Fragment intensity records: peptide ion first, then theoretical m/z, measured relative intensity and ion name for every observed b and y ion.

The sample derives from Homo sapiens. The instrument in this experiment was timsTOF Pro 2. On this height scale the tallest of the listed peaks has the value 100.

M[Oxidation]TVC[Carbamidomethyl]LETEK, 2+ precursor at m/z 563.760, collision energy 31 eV
• {"mz": 249.090, "i": 77} b2
• {"mz": 276.155, "i": 24} y2
• {"mz": 348.159, "i": 36} b3
• {"mz": 377.203, "i": 21} y3
• {"mz": 506.246, "i": 68} y4
• {"mz": 508.189, "i": 39} b4
• {"mz": 619.330, "i": 40} y5
• {"mz": 621.273, "i": 21} b5
• {"mz": 779.360, "i": 100} y6
• {"mz": 878.429, "i": 9} y7
• {"mz": 979.477, "i": 43} y8

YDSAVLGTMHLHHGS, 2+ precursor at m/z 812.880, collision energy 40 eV
• {"mz": 279.098, "i": 100} b2
• {"mz": 300.130, "i": 50} y3
• {"mz": 366.130, "i": 71} b3
• {"mz": 437.167, "i": 44} b4
• {"mz": 437.189, "i": 40} y4
• {"mz": 536.235, "i": 42} b5
• {"mz": 550.273, "i": 46} y5
• {"mz": 649.319, "i": 54} b6
• {"mz": 687.332, "i": 32} y6
• {"mz": 818.373, "i": 75} y7
• {"mz": 938.429, "i": 32} b9
• {"mz": 976.442, "i": 47} y9
• {"mz": 1089.526, "i": 35} y10

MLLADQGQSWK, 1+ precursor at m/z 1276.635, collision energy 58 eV
• {"mz": 245.132, "i": 25} b2
• {"mz": 333.192, "i": 16} y2
• {"mz": 358.216, "i": 43} b3
• {"mz": 420.224, "i": 17} y3
• {"mz": 429.253, "i": 6} b4
• {"mz": 544.280, "i": 15} b5
• {"mz": 548.283, "i": 17} y4
• {"mz": 605.304, "i": 100} y5
• {"mz": 672.339, "i": 13} b6
• {"mz": 729.360, "i": 55} b7
• {"mz": 733.363, "i": 68} y6
• {"mz": 848.390, "i": 22} y7
• {"mz": 857.419, "i": 31} b8
• {"mz": 919.427, "i": 22} y8
• {"mz": 944.451, "i": 42} b9
• {"mz": 1032.511, "i": 16} y9
• {"mz": 1130.530, "i": 13} b10

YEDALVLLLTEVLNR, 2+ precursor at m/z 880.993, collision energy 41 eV
• {"mz": 289.162, "i": 75} y2
• {"mz": 402.246, "i": 100} y3
• {"mz": 408.140, "i": 53} b3
• {"mz": 479.177, "i": 78} b4
• {"mz": 501.314, "i": 37} y4
• {"mz": 592.261, "i": 74} b5
• {"mz": 630.357, "i": 47} y5
• {"mz": 691.330, "i": 18} b6
• {"mz": 731.405, "i": 69} y6
• {"mz": 804.414, "i": 29} b7
• {"mz": 844.489, "i": 16} y7
• {"mz": 957.573, "i": 44} y8
• {"mz": 1070.657, "i": 65} y9

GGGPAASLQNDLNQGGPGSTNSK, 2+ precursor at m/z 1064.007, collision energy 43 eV
• {"mz": 411.199, "i": 26} b6
• {"mz": 449.235, "i": 24} y4
• {"mz": 536.267, "i": 24} y5
• {"mz": 690.342, "i": 88} y7
• {"mz": 739.373, "i": 100} b9
• {"mz": 747.363, "i": 48} y8
• {"mz": 804.385, "i": 67} y9

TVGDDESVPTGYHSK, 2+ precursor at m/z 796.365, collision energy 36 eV
• {"mz": 371.204, "i": 42} y3
• {"mz": 488.199, "i": 35} b5
• {"mz": 534.267, "i": 44} y4
• {"mz": 591.289, "i": 37} y5
• {"mz": 692.336, "i": 24} y6
• {"mz": 704.273, "i": 22} b7
• {"mz": 789.389, "i": 100} y7
• {"mz": 803.342, "i": 26} b8
• {"mz": 888.457, "i": 26} y8
• {"mz": 1219.559, "i": 36} y11
• {"mz": 1391.607, "i": 9} y13

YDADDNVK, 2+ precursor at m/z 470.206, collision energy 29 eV
• {"mz": 246.181, "i": 25} y2
• {"mz": 279.098, "i": 30} b2
• {"mz": 360.224, "i": 27} y3
• {"mz": 465.162, "i": 22} b4
• {"mz": 475.251, "i": 41} y4
• {"mz": 580.189, "i": 21} b5
• {"mz": 590.278, "i": 59} y5
• {"mz": 661.315, "i": 100} y6
• {"mz": 694.231, "i": 22} b6
• {"mz": 776.342, "i": 96} y7